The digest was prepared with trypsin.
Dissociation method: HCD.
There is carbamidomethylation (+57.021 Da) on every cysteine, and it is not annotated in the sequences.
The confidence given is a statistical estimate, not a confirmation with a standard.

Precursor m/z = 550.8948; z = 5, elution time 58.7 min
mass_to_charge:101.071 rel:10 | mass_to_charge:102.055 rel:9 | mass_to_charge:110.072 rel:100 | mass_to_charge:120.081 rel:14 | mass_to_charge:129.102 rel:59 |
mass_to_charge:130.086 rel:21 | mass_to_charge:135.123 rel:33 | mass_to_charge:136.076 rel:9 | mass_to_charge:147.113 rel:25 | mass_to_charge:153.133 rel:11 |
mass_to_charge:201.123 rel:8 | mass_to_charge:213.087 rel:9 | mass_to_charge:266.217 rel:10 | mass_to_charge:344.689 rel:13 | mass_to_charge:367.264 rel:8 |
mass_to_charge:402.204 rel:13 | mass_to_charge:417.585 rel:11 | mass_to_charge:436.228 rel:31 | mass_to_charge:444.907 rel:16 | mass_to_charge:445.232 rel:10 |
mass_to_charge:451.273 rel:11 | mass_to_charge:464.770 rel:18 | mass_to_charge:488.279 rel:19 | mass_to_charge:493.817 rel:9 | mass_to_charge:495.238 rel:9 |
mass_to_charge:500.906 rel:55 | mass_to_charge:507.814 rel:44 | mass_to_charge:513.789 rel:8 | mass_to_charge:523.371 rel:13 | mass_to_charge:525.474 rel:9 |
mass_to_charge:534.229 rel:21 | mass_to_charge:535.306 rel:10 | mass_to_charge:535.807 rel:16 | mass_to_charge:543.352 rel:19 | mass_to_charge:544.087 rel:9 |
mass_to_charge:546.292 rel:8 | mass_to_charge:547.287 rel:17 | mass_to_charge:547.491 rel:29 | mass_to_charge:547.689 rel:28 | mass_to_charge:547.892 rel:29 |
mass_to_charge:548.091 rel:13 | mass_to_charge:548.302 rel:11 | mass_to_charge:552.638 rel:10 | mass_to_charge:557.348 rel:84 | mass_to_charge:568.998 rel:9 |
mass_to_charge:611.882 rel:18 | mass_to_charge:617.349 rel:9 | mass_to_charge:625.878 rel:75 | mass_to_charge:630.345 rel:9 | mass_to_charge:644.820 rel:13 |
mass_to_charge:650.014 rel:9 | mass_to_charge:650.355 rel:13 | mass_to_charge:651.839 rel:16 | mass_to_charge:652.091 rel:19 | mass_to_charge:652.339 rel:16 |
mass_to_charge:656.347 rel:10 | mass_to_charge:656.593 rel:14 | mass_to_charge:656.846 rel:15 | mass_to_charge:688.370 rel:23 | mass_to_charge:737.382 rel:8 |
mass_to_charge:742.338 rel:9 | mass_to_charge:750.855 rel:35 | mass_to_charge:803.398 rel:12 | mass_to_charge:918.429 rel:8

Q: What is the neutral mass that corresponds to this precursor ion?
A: Applying (m/z − 1.00728) × 5 yields 2749.438 Da.

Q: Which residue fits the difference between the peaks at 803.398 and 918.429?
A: It works out to 115.031, which fits aspartate (D) (residue mass 115.027).

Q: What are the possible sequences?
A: RFRQLSILVHPDKNQDDADRAQK - 0.99

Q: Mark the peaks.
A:
147.113: y1
617.349: y5
688.370: y6
344.689: y6^2
803.398: y7
402.204: y7^2
918.429: y8
644.820: y11^2
750.855: y13^2
500.906: y13^3
451.273: b7^2
507.814: b8^2
557.348: b9^2
625.878: b10^2
417.585: b10^3
488.279: b12^3
568.998: b14^3
650.014: b16^3
129.102: y1-H2O
130.086: y1-NH3
742.338: y13-NH3^2
547.287: prec-H2O^5
547.491: prec-NH3^5
201.123: int. LS
213.087: int. PD
101.071: immonium Q
110.072: immonium H
120.081: immonium F
547.689: prec-NH3^5+i
547.892: prec-NH3^5+2i
548.091: prec-NH3^5+3i

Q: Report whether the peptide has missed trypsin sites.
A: 4: after R1, R3, K13 and R20.

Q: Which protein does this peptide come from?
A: DnaJ homolog subfamily C member 8 (DNAJC8, O75937), residues 76 to 98.

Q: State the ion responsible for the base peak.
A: Ion immonium H is the peak at m/z 110.072: the immonium ion of histidine.